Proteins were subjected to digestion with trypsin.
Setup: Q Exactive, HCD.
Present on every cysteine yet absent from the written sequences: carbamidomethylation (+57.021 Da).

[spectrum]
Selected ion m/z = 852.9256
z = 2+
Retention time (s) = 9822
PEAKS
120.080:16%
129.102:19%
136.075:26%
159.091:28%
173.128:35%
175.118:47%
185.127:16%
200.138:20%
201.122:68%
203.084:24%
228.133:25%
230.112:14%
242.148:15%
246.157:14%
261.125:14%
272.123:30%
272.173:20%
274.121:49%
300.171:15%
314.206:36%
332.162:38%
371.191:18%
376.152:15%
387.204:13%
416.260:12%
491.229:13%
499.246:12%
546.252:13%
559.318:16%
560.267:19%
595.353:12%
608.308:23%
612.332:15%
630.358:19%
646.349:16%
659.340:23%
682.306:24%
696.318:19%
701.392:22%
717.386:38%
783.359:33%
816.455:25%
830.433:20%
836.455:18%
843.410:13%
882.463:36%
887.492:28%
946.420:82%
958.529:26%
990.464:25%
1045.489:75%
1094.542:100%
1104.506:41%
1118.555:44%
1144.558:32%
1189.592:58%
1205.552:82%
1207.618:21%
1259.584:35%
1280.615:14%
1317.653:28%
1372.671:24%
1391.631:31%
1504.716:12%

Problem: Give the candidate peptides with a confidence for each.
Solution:
  TVLWTNCEAAAEIAR (prob. 90%)

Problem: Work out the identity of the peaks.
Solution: 159.09 imm(W); 173.13 a2; 175.12 y1; 201.12 b2; 246.16 y2; 272.12 int. EAA; 314.21 b3; 559.32 y5; 630.36 y6; 696.32 y12^2+; 701.39 y7; 830.43 y8; 990.46 y9; 1104.51 y10; 1205.55 y11; 1391.63 y12; 1504.72 y13

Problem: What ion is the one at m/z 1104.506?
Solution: Identity of m/z 1104.506: y10 - the last 10 residues (NCEAAAEIAR), charge 1+.

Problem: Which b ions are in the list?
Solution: b2 and b3.